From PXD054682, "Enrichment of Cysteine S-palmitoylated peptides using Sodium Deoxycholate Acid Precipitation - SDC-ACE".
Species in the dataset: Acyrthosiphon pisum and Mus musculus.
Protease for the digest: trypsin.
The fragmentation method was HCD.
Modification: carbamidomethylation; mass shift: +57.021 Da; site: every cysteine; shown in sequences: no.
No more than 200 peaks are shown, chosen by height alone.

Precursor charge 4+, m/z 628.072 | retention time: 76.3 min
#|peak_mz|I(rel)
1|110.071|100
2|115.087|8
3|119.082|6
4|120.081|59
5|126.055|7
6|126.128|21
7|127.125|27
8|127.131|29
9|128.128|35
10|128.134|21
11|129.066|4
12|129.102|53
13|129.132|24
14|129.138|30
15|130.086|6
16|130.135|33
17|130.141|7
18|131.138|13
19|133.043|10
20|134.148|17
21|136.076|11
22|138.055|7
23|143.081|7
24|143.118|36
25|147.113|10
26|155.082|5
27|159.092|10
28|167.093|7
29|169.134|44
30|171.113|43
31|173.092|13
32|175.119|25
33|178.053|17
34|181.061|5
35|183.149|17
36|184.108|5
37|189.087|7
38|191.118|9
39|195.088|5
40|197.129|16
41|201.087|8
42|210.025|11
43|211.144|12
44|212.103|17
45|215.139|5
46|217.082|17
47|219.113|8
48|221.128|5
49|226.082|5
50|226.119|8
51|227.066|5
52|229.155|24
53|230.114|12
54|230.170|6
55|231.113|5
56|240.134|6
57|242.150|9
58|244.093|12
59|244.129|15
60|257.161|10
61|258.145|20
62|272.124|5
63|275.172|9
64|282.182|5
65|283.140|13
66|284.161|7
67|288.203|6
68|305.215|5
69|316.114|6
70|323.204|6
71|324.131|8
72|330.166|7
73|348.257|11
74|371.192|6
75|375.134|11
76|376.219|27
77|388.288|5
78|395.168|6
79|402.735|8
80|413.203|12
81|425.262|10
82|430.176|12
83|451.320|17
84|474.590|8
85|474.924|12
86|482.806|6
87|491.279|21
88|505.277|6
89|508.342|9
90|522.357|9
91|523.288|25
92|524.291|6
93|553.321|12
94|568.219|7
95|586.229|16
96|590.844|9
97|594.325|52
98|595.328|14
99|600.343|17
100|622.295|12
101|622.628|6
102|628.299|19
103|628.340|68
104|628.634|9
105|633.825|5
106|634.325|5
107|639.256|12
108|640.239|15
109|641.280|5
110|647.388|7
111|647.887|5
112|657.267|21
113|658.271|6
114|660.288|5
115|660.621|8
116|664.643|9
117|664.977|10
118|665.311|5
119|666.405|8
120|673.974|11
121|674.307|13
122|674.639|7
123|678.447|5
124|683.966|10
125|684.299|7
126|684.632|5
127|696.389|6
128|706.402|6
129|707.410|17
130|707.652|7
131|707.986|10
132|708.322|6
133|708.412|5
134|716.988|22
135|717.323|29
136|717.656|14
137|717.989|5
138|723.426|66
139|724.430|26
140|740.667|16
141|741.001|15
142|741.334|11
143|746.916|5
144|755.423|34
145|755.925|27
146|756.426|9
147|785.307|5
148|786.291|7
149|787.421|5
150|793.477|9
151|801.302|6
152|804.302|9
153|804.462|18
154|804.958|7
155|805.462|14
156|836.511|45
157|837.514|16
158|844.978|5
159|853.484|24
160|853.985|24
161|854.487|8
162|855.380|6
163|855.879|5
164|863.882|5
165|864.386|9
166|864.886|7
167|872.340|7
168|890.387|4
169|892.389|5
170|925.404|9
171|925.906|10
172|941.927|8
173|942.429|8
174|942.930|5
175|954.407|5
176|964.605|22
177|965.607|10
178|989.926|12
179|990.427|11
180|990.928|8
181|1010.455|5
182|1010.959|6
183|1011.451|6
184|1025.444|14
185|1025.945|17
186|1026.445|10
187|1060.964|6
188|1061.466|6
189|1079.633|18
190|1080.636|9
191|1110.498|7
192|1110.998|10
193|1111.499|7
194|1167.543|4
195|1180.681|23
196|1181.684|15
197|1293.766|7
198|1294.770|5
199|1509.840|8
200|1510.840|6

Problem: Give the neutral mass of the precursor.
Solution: First m/z − 1.00728, then × 4: 2508.259 Da.

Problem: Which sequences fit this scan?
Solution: QDMPNAM[Oxidation]PVSELTDKLGLQHLR
Assignment confidence: almost certain, 99%

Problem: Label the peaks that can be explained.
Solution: {"110.071": "immonium H", "175.119": "y1", "226.082": "b2-H2O", "227.066": "b2-NH3", "244.093": "b2", "283.140": "int(PNA)", "284.161": "int(PVS)", "288.203": "y2", "330.166": "int(SEL)", "375.134": "b3", "413.203": "int(PVSE)", "425.262": "y3", "430.176": "int(PNAM[Oxidation])", "482.806": "y8^2", "553.321": "y4", "568.219": "b5-H2O", "586.229": "b5", "590.844": "y10^2", "639.256": "b6-H2O", "640.239": "b6-NH3", "647.388": "y11^2", "647.887": "y11^2 13C", "657.267": "b6", "658.271": "b6 13C", "666.405": "y5", "706.402": "y6-NH3", "723.426": "y6", "724.430": "y6 13C", "746.916": "y13-NH3^2", "755.423": "y13^2", "755.925": "y13^2 13C", "756.426": "y13^2 13C2", "786.291": "b7-H2O", "804.302": "b7", "836.511": "y7", "837.514": "y7 13C", "844.978": "y15-NH3^2", "853.484": "y15^2", "853.985": "y15^2 13C", "854.487": "y15^2 13C2", "964.605": "y8", "965.607": "y8 13C", "1079.633": "y9", "1080.636": "y9 13C", "1180.681": "y10", "1181.684": "y10 13C", "1293.766": "y11", "1294.770": "y11 13C", "1509.840": "y13", "1510.840": "y13 13C"}